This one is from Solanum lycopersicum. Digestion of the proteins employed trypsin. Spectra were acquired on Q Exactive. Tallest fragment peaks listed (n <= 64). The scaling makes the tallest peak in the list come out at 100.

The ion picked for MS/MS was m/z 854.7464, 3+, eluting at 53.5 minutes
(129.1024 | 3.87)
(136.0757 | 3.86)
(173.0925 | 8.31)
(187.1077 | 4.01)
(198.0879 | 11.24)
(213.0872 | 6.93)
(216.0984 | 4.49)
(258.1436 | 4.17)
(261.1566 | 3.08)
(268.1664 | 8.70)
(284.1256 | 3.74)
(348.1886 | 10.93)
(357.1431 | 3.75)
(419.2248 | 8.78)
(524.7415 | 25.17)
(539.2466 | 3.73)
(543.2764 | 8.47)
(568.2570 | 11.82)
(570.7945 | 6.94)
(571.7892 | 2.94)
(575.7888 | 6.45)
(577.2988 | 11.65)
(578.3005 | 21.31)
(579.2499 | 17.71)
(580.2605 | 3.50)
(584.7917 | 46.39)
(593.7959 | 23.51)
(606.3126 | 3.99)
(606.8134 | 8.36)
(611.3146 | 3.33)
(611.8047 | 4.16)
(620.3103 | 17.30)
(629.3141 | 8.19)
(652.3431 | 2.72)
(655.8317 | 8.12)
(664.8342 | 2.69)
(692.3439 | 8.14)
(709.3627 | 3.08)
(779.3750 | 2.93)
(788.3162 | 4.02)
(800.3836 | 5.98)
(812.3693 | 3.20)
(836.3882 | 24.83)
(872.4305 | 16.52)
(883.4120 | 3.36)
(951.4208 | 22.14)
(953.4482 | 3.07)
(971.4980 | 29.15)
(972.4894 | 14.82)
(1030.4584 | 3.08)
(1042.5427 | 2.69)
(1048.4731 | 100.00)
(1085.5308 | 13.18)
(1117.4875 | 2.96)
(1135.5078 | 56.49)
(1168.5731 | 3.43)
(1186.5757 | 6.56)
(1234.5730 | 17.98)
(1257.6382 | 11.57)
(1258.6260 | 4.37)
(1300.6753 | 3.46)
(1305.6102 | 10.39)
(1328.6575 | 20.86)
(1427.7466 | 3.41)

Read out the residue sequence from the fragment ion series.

With m/z 854.7464 and charge 3+, the precursor has a neutral mass of 2561.217 Da.

y series, C-terminal residue first, counted from water plus a proton (19.018):
y(n) 261.1566: +242.1388 = a gap (could be E + L/I, or K + N, in either order)
y(n) 348.1886: +87.0320 = S
y(n) 419.2248: +71.0362 = A
y(n) 579.2499: +160.0251 = C(+57.02)
y(n) 692.3439: +113.0940 = L/I
y(n) 779.3750: +87.0311 = S
y(n) 836.3882: +57.0132 = G
y(n) 951.4208: +115.0326 = D
y(n) 1048.4731: +97.0523 = P
y(n) 1135.5078: +87.0347 = S
y(n) 1234.5730: +99.0652 = V
y(n) 1305.6102: +71.0372 = A
Between the last y ion and the whole peptide (MH+): 1256.61 = a gap of unknown composition

The b series is read from the N-terminus and starts from a proton (1.007):
b2 173.0925: +172.0852 = a gap (could be A + T, in either order)
b(n) 652.3431: +479.2506 = a gap of unknown composition
b(n) 709.3627: +57.0196 = G
b(n) 872.4305: +163.0678 = Y
b(n) 971.4980: +99.0675 = V
b(n) 1085.5308: +114.0328 = N
b(n) 1186.5757: +101.0449 = T
b(n) 1328.6575: +142.0818 = possibly A + A

Across the two ladders, b 1186.5757 to the complement of y 1305.6102: 71.05 = A

So far the sequence reads [gap 172.0852][gap 479.2506]GYVNTAAVSPDGSLC[Carbamidomethyl]AS[gap 242.1388], with masses in place of the unread parts. L = Leu or Ile.

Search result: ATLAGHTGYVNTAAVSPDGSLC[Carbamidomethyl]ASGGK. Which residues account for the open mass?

172.0852 Da is AT, whose residues add up to 172.085.
479.2506 Da is LAGHT, whose residues add up to 479.249.
242.1388 Da is GGK, whose residues add up to 242.138.
The whole peptide comes to 2561.218 Da, against 2561.217 measured.

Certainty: confident
Annotation: 129.1024 = y1-H2O | 136.0757 = immonium Y | 173.0925 = b2 | 187.1077 = y2-NH3 | 198.0879 = int. NT-H2O | 213.0872 = int. PD | 216.0984 = int. NT | 258.1436 = int. AVS | 261.1566 = y3 | 268.1664 = b3-H2O | 348.1886 = y4 | 357.1431 = int. SPDG | 419.2248 = y5 | 524.7415 = y11 2+ | 543.2764 = b11 2+ | 568.2570 = y12 2+ | 579.2499 = y6 | 584.7917 = b12-H2O 2+ | 593.7959 = b12 2+ | 620.3103 = b13-H2O 2+ | 629.3141 = b13 2+ | 652.3431 = b7 | 655.8317 = b14-H2O 2+ | 664.8342 = b14 2+ | 692.3439 = y7 | 709.3627 = b8 | 779.3750 = y8 | 836.3882 = y9 | 872.4305 = b9 | 951.4208 = y10 | 971.4980 = b10 | 1030.4584 = y11-H2O | 1048.4731 = y11 | 1085.5308 = b11 | 1117.4875 = y12-H2O | 1135.5078 = y12 | 1168.5731 = b12-H2O | 1186.5757 = b12 | 1234.5730 = y13 | 1257.6382 = b13 | 1305.6102 = y14 | 1328.6575 = b14 | 1427.7466 = b15